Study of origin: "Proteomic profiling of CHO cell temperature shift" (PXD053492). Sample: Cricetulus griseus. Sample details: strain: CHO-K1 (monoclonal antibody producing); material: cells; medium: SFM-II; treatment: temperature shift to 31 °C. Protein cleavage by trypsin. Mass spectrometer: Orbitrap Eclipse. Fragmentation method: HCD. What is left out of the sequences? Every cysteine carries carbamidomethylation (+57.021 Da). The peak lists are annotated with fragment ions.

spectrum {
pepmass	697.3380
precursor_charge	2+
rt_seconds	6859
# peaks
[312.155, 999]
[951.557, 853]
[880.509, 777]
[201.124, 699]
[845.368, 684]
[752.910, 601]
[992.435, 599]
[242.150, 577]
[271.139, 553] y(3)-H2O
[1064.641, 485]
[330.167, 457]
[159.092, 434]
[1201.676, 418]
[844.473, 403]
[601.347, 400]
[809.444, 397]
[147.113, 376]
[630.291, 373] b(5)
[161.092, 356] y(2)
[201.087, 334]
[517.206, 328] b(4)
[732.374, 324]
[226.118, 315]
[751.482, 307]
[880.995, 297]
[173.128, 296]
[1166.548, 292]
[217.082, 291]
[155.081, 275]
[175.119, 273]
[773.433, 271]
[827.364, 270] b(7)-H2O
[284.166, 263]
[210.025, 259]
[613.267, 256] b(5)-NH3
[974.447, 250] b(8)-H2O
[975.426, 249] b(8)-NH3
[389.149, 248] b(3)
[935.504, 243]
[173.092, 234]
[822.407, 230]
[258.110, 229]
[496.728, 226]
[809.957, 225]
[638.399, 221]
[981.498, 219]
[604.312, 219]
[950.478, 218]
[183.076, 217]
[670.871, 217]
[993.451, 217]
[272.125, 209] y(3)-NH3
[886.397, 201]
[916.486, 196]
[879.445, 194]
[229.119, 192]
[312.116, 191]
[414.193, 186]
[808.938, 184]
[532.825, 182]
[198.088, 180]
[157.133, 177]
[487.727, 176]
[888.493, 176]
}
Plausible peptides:
1. QMEQISQFLQAA [0.95]
Modified residues: none
Chemical formula: C60H96N16O20S
Matched intensity: 15%
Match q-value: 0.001
Measured neutral mass: 1392.661 Da